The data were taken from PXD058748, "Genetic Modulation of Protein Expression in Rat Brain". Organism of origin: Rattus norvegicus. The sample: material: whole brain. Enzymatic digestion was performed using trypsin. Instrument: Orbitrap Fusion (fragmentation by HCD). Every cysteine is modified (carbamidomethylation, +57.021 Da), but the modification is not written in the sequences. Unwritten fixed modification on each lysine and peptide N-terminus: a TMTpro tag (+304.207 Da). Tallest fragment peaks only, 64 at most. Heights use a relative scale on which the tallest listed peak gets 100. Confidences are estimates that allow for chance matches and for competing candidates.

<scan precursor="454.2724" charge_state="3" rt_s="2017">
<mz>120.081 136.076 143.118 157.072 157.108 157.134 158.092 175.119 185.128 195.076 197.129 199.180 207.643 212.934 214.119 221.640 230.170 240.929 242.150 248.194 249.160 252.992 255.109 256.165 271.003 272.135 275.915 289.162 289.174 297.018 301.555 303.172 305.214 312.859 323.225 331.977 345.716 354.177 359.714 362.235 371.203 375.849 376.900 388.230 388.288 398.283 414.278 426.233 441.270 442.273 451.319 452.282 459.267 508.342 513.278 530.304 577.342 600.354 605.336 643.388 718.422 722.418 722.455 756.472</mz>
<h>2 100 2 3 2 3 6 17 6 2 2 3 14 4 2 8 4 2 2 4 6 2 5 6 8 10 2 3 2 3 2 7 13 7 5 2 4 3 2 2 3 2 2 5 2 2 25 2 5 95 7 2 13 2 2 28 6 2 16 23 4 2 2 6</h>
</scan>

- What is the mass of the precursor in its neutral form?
  1359.795 Da. Working: subtract the proton mass 1.00728 from the m/z, then multiply by 3.

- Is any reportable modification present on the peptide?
  Modifications to report: none.

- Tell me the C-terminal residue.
  Arginine, written R.

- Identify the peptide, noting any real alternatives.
  * HYLLAAVNR	0.99

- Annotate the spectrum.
  - 175.119: y1
- 289.162: y2
- 388.230: y3
- 459.267: y4
- 530.304: y5
- 643.388: y6
- 756.472: y7
- 442.273: b1
- 221.640: b1 2+
- 605.336: b2
- 303.172: b2 2+
- 718.422: b3
- 359.714: b3 2+
- 157.108: y1-H2O
- 158.092: y1-NH3
- 272.135: y2-NH3
- 371.203: y3-NH3
- 513.278: y5-NH3
- 414.278: a1
- 577.342: a2
- 157.134: internal LA-CO
- 185.128: internal LA
- 214.119: internal VN
- 242.150: internal AAV
- 256.165: internal LAA
- 136.076: Imm-Y
- 305.214: cleaved tag

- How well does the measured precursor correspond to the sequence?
  Computed m/z 454.2722, giving +0.4 ppm error.